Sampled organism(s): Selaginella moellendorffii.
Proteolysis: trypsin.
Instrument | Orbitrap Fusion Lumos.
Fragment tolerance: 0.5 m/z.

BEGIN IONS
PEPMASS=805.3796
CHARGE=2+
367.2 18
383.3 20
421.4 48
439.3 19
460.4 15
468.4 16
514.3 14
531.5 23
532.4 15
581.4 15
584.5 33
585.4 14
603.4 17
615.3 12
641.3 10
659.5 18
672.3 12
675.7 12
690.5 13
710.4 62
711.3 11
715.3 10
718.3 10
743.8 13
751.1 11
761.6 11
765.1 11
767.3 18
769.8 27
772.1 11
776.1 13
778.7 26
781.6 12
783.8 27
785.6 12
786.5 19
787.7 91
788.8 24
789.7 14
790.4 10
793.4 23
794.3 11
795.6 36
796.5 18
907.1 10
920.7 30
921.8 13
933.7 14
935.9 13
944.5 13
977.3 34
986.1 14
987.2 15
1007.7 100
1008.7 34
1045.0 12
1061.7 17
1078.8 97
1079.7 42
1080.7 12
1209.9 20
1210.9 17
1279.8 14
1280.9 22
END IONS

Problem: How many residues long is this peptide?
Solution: It contains 15 residues.

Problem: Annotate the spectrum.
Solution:
- y4, 460.4
- y5 +A, 531.5
- y6 +Q, 659.5
- y8 +NF, 920.7
- y9 +S, 1007.7
- y10 +A, 1078.8
- y11 +M, 1209.9
- y12 +A, 1280.9
- y12^2+, 641.3
- b6, 603.4
- b7 +S, 690.5
- b12, 1279.8
- b4-18, 383.3
- b5-18, 514.3
- b8-18, 786.5
- b9-18, 933.7
- b10-18 or y10-17, 1061.7
- y8 isotope, 921.8
- y9 isotope, 1008.7
- y11 isotope, 1210.9

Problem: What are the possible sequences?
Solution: EAEAMASNFQAELAK (99%)